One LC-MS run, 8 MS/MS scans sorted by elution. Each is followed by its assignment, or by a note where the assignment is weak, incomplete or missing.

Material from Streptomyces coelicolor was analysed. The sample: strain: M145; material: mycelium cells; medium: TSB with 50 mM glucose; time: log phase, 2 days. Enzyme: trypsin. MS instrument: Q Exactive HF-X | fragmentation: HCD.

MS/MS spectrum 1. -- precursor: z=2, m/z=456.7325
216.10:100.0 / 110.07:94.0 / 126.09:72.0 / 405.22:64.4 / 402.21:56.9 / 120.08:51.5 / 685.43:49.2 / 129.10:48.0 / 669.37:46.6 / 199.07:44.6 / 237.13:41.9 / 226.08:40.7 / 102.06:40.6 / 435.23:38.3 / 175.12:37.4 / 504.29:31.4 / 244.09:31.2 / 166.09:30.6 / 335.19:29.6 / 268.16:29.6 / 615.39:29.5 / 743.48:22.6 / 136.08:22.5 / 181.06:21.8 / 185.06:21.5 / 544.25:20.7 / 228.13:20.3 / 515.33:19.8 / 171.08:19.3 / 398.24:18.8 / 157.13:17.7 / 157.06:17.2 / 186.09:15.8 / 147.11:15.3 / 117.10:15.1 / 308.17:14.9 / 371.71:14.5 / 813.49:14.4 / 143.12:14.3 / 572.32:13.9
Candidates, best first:
- NEPK(ac)HVF	0.95
Chemical formula: C42H61N11O12 | Intensity explained: 53% | Backbone bonds with an ion: 4 of 6 | Source protein: Adenylate kinase (adk, P43414)
Marked peaks:
y1	166.09
y3	402.21
y4	572.32
y5	669.37
y5(2+)	335.19
b2	244.09
b2-H2O	226.08
a2	216.10
PK(ac)H internal	405.22
PK(ac)HV internal	504.29
immonium E	102.06
immonium H	110.07
immonium F	120.08
immonium K(ac)-NH3	126.09
immonium K(ac)	143.12

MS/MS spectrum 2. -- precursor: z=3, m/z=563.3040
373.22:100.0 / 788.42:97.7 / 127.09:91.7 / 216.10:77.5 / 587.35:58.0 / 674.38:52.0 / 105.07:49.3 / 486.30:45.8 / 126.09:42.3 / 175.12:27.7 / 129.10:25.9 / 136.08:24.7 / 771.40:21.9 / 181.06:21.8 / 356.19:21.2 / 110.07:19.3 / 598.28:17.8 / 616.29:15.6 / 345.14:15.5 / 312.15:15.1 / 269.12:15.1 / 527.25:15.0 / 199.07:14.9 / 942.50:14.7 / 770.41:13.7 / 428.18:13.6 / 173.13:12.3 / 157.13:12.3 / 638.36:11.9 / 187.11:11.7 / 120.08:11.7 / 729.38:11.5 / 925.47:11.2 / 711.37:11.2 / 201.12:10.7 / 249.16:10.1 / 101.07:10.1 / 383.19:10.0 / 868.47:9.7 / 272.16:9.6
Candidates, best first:
- SQETVALK(carb)NSTLPTR	0.90
Chemical formula: C70H122N22O26 | Intensity explained: 65% | Backbone bonds with an ion: 10 of 14 | Source protein: Maltose-binding protein (malE, Q7AKP1)
Marked peaks:
y1	175.12
y3	373.22
y3(2+)	187.11
y4	486.30
y5	587.35
y6	674.38
y7	788.42
b2	216.10
b3	345.14
b6	616.29
b7	729.38
y3-NH3	356.19
y7-H2O	770.41
y7-NH3	771.40
y8-NH3	942.50
b2-NH3	199.07
b4-H2O	428.18
b5-H2O	527.25
b6-H2O	598.28
b7-H2O	711.37
TV-CO internal	173.13
TV internal	201.12
TVA internal	272.16
immonium Q	101.07

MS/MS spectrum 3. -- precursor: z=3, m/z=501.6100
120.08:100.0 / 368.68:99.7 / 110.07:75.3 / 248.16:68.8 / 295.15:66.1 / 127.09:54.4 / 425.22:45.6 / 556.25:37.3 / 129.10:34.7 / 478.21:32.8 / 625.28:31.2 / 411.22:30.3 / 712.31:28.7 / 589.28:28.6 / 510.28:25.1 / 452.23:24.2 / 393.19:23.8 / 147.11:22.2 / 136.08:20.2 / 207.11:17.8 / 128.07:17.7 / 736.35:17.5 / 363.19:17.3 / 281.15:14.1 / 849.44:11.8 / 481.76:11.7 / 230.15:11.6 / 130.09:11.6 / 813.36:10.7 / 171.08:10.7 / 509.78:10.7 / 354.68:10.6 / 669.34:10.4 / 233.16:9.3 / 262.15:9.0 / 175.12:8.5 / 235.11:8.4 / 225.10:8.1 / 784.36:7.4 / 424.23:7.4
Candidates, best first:
- LLHK(carb)ALDIYMSR	0.55
- anything else	0.45
Marked peaks:
y1	175.12
y2	262.15
y3	393.19
y4	556.25
y5	669.34
y6	784.36
immonium H	110.07
immonium Y	136.08

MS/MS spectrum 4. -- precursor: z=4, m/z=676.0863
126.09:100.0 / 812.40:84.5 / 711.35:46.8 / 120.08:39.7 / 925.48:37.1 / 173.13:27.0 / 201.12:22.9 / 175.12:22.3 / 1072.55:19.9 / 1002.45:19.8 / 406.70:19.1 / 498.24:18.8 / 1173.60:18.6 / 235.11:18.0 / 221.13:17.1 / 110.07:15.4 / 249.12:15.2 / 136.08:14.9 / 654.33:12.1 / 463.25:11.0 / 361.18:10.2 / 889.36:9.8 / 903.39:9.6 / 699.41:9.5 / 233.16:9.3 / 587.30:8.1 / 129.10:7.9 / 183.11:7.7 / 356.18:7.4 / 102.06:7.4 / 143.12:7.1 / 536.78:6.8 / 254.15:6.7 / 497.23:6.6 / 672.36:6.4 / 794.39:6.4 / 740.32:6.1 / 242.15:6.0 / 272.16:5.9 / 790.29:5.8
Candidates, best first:
- LSEDGTHYVLN(deam)GAK(ac)TFITGGVHADR	0.90
Chemical formula: C118H181N33O40 | Intensity explained: 89% | Backbone bonds with an ion: 14 of 24 | Source protein: Acyl-CoA dehydrogenase (acdH2, Q9L079)
Marked peaks:
y1	175.12
y3	361.18
y4	498.24
y6	654.33
y7	711.35
y7(2+)	356.18
y8	812.40
y8(2+)	406.70
y9	925.48
y9(2+)	463.25
y10	1072.55
y10(2+)	536.78
y11	1173.60
y11(2+)	587.30
y12(2+)	672.36
b2	201.12
b7	740.32
b8	903.39
b9	1002.45
y8-H2O	794.39
b2-H2O	183.11
a2	173.13
TF-CO internal	221.13
AK(ac) internal	242.15
TF internal	249.12
immonium E	102.06
immonium H	110.07
immonium F	120.08
immonium K(ac)-NH3	126.09
immonium Y	136.08
immonium K(ac)	143.12

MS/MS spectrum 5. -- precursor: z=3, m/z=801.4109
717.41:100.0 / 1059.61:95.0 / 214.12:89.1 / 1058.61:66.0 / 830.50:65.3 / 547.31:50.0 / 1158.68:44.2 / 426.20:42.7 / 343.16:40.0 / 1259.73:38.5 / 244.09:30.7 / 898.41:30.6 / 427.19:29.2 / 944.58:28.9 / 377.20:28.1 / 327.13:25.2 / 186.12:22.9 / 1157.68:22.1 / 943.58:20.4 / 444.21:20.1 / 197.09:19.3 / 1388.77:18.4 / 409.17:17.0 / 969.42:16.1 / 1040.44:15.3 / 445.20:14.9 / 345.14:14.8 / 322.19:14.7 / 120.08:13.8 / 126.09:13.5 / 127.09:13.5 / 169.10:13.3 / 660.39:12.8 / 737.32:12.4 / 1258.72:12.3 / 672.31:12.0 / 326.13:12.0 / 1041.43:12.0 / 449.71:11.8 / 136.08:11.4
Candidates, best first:
- NVTKPVVGYVAGFTAPEGK(ac)TMGH	0.50
- anything else	0.50
Marked peaks:
y6	672.31
y8	898.41
y8(2+)	449.71
b2	214.12
b2-NH3	197.09
a2	186.12
immonium F	120.08
immonium K(ac)-NH3	126.09
immonium Y	136.08

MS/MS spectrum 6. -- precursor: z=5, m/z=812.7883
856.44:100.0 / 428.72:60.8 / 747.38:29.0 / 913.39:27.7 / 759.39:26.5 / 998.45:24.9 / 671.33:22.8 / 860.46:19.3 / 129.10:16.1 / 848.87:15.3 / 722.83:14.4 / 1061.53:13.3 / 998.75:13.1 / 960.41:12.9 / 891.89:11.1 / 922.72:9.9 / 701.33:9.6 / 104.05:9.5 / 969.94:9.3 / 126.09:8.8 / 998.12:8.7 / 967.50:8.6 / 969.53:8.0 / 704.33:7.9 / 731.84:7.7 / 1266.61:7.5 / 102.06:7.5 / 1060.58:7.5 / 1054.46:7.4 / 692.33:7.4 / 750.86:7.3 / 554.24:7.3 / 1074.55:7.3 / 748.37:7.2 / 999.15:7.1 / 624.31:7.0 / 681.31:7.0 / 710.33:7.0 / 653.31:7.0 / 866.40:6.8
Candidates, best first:
- KTYGK(carb)TSHGMIC(cam)SSDELGMGDDGTHGIIVLPPETEVGK	0.20
- K(carb)TYGKTSHGMIC(cam)SSDELGMGDDGTHGIIVLPPETEVGK	0.15
- anything else	0.65
The doubt is over which residue is modified.
Marked peaks, assuming the first:
y7	759.39
y8	856.44
y8(2+)	428.72
y9	969.53
y19(2+)	967.50
y21(2+)	1061.53
b11(2+)	624.31
b12(2+)	704.33
b15(2+)	848.87
b16(2+)	913.39
b17(2+)	969.94
b18(2+)	998.45
b26(3+)	922.72
b27(3+)	960.41
b28(3+)	998.12
y1-H2O	129.10
PPETE internal	554.24
PPETEV internal	653.31
immonium E	102.06
immonium M	104.05

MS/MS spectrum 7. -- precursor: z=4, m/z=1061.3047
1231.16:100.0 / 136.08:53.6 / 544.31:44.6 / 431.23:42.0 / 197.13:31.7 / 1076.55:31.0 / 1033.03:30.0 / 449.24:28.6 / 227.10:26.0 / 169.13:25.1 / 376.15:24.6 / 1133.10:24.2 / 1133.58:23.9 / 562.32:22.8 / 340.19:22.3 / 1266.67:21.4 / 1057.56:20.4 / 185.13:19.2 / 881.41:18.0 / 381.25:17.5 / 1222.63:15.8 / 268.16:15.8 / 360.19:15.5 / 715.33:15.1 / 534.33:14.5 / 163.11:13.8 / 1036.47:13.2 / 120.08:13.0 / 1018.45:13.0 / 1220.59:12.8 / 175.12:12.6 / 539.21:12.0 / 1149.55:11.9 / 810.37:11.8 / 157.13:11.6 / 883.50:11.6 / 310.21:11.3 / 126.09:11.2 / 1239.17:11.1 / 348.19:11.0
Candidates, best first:
- ALYTLPELPYDYSALAPVISPEIIELHHDK(fo)HHAAYVK	0.25
- anything else	0.75
Marked peaks:
y17(2+)	1033.03
y18(2+)	1076.55
y19(2+)	1133.10
y21(2+)	1231.16
y22(2+)	1266.67
b2	185.13
b3	348.19
b4	449.24
b5	562.32
b4-H2O	431.23
b5-H2O	544.31
a2	157.13
a5	534.33
PV-CO internal	169.13
PV internal	197.13
PE internal	227.10
APV internal	268.16
PVI internal	310.21
LPE internal	340.19
PYD internal	376.15
LAPV internal	381.25
PYDY internal	539.21
PELPYD internal	715.33
immonium Y	136.08

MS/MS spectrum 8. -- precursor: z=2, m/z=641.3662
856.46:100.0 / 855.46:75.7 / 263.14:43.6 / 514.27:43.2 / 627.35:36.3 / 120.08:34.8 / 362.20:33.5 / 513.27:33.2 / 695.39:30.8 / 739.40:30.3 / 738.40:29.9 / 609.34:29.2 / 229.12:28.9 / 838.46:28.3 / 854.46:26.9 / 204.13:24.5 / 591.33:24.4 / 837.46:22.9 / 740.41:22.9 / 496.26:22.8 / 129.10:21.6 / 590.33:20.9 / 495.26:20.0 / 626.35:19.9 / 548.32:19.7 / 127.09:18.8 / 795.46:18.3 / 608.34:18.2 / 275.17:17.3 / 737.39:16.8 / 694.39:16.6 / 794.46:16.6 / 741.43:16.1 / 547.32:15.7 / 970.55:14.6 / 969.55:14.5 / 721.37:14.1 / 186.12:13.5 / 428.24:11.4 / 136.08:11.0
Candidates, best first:
- LPTIAAYAYK(ac)K as its M+1 isotope	0.30
- LPTIAAYAYKK(ac) as its M+1 isotope	0.05
- anything else	0.65
The doubt is over which residue is modified.
Marked peaks, assuming the first:
y7	856.46
y8	969.55
y1-H2O	129.10
immonium Y	136.08
y8 13C	970.55